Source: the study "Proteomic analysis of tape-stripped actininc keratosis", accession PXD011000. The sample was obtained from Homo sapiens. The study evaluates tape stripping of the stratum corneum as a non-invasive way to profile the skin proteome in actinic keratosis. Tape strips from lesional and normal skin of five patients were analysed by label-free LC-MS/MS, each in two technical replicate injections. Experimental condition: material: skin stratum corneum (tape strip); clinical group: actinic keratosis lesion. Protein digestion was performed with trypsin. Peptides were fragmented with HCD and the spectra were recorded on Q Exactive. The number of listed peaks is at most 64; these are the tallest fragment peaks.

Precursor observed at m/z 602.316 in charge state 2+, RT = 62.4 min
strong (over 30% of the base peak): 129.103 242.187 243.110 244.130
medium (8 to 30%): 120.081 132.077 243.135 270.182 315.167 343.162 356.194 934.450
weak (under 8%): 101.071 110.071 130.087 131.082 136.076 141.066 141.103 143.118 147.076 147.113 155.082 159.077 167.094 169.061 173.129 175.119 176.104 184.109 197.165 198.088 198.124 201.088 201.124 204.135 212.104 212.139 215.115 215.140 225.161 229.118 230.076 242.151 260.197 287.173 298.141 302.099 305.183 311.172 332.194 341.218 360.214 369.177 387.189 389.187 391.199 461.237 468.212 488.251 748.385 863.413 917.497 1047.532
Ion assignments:
147.113,y1
332.194,y3
461.237,y4
748.385,y7
863.413,y8
934.450,y9
1047.532,y10
270.182,b2
341.218,b3
130.087,y1-NH3
315.167,y3-NH3
129.103,a1
242.187,a2
173.129,SL-CO internal
201.124,SL internal
215.140,LE-CO internal
243.135,LE internal
387.189,LADS internal
101.071,imm(Q)
Peptide matches:
#1 [Carbamidomethyl]-VLADSSLEGQK | strong, 90%
Intensity explained: 47%
Backbone bonds with an ion: 7 of 10
Protein: Isoform 2 of Serpin B12 (SERPINB12, Q96P63-2)
Protein positions: 82-92
Precursor neutral mass: 1202.617 Da